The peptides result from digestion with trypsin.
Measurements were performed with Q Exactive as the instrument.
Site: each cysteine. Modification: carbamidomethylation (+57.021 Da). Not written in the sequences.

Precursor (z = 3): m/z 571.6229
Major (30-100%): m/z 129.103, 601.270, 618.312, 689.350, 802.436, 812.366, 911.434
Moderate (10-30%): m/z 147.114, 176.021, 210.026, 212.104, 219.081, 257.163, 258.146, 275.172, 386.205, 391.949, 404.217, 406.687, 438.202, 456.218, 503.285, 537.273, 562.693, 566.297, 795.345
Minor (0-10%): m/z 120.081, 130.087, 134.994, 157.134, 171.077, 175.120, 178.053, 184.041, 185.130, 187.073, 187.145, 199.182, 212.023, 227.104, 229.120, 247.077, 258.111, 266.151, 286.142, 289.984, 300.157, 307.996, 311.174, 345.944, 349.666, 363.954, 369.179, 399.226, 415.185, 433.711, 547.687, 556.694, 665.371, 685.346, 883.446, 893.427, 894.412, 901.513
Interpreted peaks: 129.10 y1-H2O; 130.09 y1-NH3; 147.11 y1; 157.13 int(LA-CO); 185.13 int(LA); 187.07 int(AD); 212.10 int(PN); 219.08 a2; 227.10 int(PE); 229.12 int(VE); 247.08 b2; 257.16 y2-H2O; 258.11 int(EQ); 258.15 y2-NH3; 275.17 y2; 286.14 int(ADV); 300.16 int(LAD); 311.17 int(PNV); 349.67 b6++; 386.21 y3-H2O; 399.23 int(VLAD); 404.22 y3; 406.69 b7++; 415.19 int(ADVE); 438.20 int(PEPN); 456.22 b8++; 503.29 y4; 537.27 int(PEPNV); 601.27 b5; 618.31 y5; 689.35 y6; 795.35 b7-NH3; 802.44 y7; 812.37 b7; 883.45 a8; 893.43 b8-H2O; 894.41 b8-NH3; 901.51 y8; 911.43 b8
Best candidate: DMKPEPNVLADVEQK
Match confidence: 99%
Modified residues: none
Precursor error: +1.0 ppm
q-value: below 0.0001
Measured neutral mass: 1711.847 Da
Stretches of unproven order: D1-M2, K3-E5